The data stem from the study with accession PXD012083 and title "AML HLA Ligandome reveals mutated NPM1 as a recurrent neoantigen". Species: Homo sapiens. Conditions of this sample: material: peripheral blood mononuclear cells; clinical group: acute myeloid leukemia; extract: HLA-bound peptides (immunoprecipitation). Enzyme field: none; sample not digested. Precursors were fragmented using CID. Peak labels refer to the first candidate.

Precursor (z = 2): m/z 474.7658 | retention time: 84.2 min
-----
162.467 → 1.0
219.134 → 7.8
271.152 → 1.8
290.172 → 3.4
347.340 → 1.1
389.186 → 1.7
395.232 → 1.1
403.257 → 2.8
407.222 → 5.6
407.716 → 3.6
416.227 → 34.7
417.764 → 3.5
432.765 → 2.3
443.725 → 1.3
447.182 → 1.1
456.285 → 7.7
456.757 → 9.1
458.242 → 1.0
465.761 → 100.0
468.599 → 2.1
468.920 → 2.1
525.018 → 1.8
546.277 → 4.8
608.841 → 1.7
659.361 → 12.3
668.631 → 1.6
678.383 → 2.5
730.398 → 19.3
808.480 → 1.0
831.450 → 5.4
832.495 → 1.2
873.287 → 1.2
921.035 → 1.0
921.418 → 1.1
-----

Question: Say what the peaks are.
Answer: 219.134 y2, 271.152 b2, 290.172 y3, 403.257 y4, 407.222 b7-H2O++, 407.716 b7-NH3++, 416.227 b7++, 465.761 prec-H2O++, 546.277 b4, 659.361 b5, 678.383 y6, 730.398 b6, 831.450 b7

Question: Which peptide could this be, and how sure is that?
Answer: NRFQIATV
Reliability: near certain, 99%

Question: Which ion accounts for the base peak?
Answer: m/z 465.761 is due to prec-H2O++, that is, the whole peptide after loss of water.

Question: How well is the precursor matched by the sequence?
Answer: Taking 474.7667 as the calculated m/z, the error equals -1.9 ppm.

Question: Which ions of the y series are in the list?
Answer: y2, y3, y4 and y6.

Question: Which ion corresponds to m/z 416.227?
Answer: Peak m/z 416.227 -> b7++: the first 7 residues (NRFQIAT), charge 2+.